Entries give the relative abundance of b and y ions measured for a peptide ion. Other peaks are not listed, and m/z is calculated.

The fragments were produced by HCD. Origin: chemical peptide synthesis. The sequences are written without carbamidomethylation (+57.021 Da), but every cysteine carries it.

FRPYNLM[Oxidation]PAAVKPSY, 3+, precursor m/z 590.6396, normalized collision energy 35
182.081 16 "y_1"
269.113 8 "y_2"
304.177 21 "b_2"
339.672 22 "b_5²⁺"
366.166 49 "y_3"
396.214 20 "b_6²⁺"
416.732 18 "y_8²⁺"
469.731 12 "b_7²⁺"
490.250 2 "y_9²⁺"
494.261 35 "y_4"
564.293 9 "b_4"
593.329 9 "y_5"
664.366 15 "y_6"
678.336 100 "b_5"
735.404 13 "y_7"
791.420 67 "b_6"
832.456 35 "y_8"
938.455 15 "b_7"

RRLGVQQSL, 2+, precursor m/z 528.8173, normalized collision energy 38
132.102 68 "y_1"
219.134 100 "y_2"
242.161 7 "b_4²⁺"
291.695 23 "b_5²⁺"
313.210 18 "b_2"
355.725 95 "b_6²⁺"
419.754 83 "b_7²⁺"
463.270 51 "b_8²⁺"
475.251 5 "y_4"
483.315 9 "b_4"
582.383 42 "b_5"
710.442 25 "b_6"
744.425 7 "y_7"
838.501 9 "b_7"
900.526 16 "y_8"

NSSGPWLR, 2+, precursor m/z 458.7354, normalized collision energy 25
175.119 12 "y_1"
202.082 42 "b_2"
286.171 15 "y_4²⁺"
288.203 9 "y_2"
289.114 4 "b_3"
314.682 10 "y_5²⁺"
346.136 2 "b_4"
358.198 2 "y_6²⁺"
401.714 5 "y_7²⁺"
474.282 6 "y_3"
571.335 31 "y_4"
628.357 74 "y_5"
715.389 100 "y_6"
802.421 18 "y_7"

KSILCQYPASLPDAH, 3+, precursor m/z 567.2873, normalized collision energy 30
156.077 29 "y_1"
216.134 1 "b_2"
220.100 8 "y_4²⁺"
221.655 1 "b_4²⁺"
227.114 30 "y_2"
276.642 1 "y_5²⁺"
301.670 8 "b_5²⁺"
320.158 1 "y_6²⁺"
329.218 6 "b_3"
342.141 4 "y_3"
365.699 7 "b_6²⁺"
404.203 59 "y_8²⁺"
439.194 100 "y_4"
442.302 18 "b_4"
447.231 8 "b_7²⁺"
485.735 4 "y_9²⁺"
495.758 4 "b_8²⁺"
531.276 1 "b_9²⁺"
552.278 10 "y_5"
574.792 1 "b_10²⁺"
602.333 13 "b_5"
629.780 1 "y_11²⁺"
631.334 1 "b_11²⁺"
639.310 29 "y_6"
710.347 18 "y_7"
730.392 45 "b_6"
737.374 1 "b_13²⁺"
786.380 1 "y_14²⁺"
807.400 53 "y_8"
893.455 29 "b_7"
970.463 2 "y_9"
1061.545 2 "b_9"
1148.577 2 "b_10"

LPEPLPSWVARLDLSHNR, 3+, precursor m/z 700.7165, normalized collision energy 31
175.119 4 "y_1"
211.144 18 "b_2"
340.187 12 "b_3"
437.239 3 "b_4"
541.297 2 "y_9²⁺"
550.324 1 "b_5"
590.831 2 "y_10²⁺"
626.337 8 "y_5"
683.871 3 "y_11²⁺"
727.387 4 "y_12²⁺"
775.913 46 "y_13²⁺"
832.455 5 "y_14²⁺"
880.981 100 "y_15²⁺"
945.503 20 "y_16²⁺"
994.029 7 "y_17²⁺"

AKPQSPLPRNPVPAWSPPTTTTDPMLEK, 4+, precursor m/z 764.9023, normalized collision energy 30
147.113 12 "y_1"
200.139 11 "b_2"
276.155 6 "y_2"
389.239 7 "y_3"
512.283 4 "b_5"
520.280 3 "y_4"
545.312 4 "b_10²⁺"
593.838 3 "b_11²⁺"
609.336 3 "b_6"
617.333 73 "y_5"
643.372 32 "b_12²⁺"
665.832 100 "y_12²⁺"
727.417 21 "b_14²⁺"
732.360 9 "y_6"
820.457 13 "b_15²⁺"
833.407 12 "y_7"
863.973 31 "b_16²⁺"
886.432 3 "y_16²⁺"
934.455 11 "y_8"
1035.503 13 "y_9"
1119.565 3 "y_20²⁺"
1136.550 7 "y_10"
1233.603 28 "y_11"
1285.738 13 "b_12"
1330.656 6 "y_12"